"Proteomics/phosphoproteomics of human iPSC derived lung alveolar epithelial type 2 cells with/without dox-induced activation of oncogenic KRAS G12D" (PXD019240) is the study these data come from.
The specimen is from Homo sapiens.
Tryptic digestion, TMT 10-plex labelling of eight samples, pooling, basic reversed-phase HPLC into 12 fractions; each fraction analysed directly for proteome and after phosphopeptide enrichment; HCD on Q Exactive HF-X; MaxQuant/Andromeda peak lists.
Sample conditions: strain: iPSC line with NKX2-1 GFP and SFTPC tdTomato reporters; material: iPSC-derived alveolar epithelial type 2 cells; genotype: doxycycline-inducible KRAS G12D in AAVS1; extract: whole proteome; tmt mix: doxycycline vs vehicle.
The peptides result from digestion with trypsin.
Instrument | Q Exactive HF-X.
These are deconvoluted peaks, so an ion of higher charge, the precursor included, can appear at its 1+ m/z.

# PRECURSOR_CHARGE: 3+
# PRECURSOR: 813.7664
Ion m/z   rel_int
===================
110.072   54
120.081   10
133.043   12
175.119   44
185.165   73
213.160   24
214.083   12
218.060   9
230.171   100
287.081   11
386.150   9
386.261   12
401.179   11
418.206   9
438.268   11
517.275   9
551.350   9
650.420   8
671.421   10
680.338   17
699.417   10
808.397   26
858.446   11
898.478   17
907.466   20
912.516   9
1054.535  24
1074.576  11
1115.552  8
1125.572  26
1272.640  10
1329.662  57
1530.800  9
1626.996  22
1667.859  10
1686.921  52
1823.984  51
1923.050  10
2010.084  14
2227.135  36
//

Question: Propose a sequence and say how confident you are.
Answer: IVGC[+57.0215]SVHK[+229.1629]GFAFVQYVNER (confidence 0.99)

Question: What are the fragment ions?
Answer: [(110.072, "imm. H"), (120.081, "imm. F"), (133.043, "imm. C(cam)"), (175.119, "y1"), (185.165, "a2"), (213.160, "b2"), (218.060, "internal-GC[+57.0215]"), (230.171, "whole tag"), (401.179, "y3-NH3"), (418.206, "y3"), (517.275, "y4"), (680.338, "y5"), (699.417, "internal-HK[+229.1629]GF"), (808.397, "y6"), (907.466, "y7"), (1054.535, "y8"), (1125.572, "y9"), (1272.640, "y10"), (1329.662, "y11"), (1686.921, "y12"), (1823.984, "y13"), (2010.084, "y15"), (2227.135, "y17")]

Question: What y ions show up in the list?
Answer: y1, y3, y4, y5, y6, y7, y8, y9, y10, y11, y12, y13, y15 and y17.

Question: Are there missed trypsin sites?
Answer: Cleavage was missed after K8, for a total of 1.

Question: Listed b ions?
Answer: b2.

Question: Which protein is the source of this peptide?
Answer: Heterogeneous nuclear ribonucleoproteins C1/C2 (HNRNPC, P07910), residues 43 to 61.